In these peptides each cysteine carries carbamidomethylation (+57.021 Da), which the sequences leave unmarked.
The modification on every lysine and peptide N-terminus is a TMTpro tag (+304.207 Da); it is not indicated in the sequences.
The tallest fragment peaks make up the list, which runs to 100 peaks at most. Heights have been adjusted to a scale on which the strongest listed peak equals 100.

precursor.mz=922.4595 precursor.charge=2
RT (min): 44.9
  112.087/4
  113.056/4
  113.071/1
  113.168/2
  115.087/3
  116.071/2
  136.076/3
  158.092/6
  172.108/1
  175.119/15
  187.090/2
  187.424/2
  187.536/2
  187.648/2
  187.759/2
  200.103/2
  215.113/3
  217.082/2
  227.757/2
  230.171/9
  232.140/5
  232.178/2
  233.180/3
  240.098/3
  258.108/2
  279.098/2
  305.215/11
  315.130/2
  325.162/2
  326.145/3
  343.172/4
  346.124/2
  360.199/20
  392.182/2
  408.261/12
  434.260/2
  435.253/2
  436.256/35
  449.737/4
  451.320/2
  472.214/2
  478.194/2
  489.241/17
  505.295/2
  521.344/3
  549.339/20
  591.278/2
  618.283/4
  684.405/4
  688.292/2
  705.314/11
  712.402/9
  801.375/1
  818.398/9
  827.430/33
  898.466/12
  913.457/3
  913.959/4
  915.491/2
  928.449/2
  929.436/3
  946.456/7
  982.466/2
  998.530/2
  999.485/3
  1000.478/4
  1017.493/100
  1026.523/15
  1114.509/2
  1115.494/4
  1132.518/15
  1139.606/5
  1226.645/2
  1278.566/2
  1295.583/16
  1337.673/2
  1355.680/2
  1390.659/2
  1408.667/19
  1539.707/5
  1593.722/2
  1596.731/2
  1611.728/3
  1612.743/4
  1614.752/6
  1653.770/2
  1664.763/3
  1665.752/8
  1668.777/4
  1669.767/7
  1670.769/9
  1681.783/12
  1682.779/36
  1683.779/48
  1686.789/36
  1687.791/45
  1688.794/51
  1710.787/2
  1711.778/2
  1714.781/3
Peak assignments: 175.12 is y1 +R; 232.14 is y2 +G; 360.20 is y3 +Q; 489.24 is y4 +E; 618.28 is y5 +E; 705.31 is y6 +S; 818.40 is y7 +L; 946.46 is y8 +Q; 1017.49 is y9 +A; 1132.52 is y10 +D; 1295.58 is y11 +Y; 1408.67 is y12 +L; 436.26 is b1 +M; 549.34 is b2 +L; 712.40 is b3 +Y; 827.43 is b4 +D; 898.47 is b5 +A; 1026.52 is b6 +Q; 1139.61 is b7 +L; 1226.65 is b8 +S; 1355.68 is b9 +E; 158.09 is y1-17; 215.11 is y2-17; 343.17 is y3-17; 472.21 is y4-17; 688.29 is y6-17; 801.38 is y7-17; 928.45 is y8-18; 929.44 is y8-17; 999.49 is y9-18; 1114.51 is y10-18; 1115.49 is y10-17; 1278.57 is y11-17; 1390.66 is y12-18; 1337.67 is b9-18; 408.26 is a1; 521.34 is a2; 684.41 is a3; 998.53 is a6; 913.46 is parent-18^2; 172.11 is int AQ-28; 200.10 is int AQ; 217.08 is int SE; 240.10 is int EQ-18; 258.11 is int EQ; 279.10 is int YD; 315.13 is int DAQ; 346.12 is int SEE; 392.18 is int LYD; 478.19 is int YDAQ; 112.09 is R-17 immonium; 136.08 is Y immonium; 305.22 is cleaved tag; 913.96 is parent-18^2 M+1
Best hit: MLYDAQLSEEQGR 99%
Modifications: only the fixed ones
Theoretical neutral mass: 1842.9107 Da
Precursor error: -3.4 ppm
Backbone bonds with an ion: 12 of 12
Source protein: A-kinase anchor protein 9 (AKAP9, Q99996)
Precursor neutral mass: 1842.904 Da
Order taken from the database: none

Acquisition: The sample derives from Homo sapiens. Experimental condition: material: cells. Cleaved with trypsin. The fragments were produced by HCD.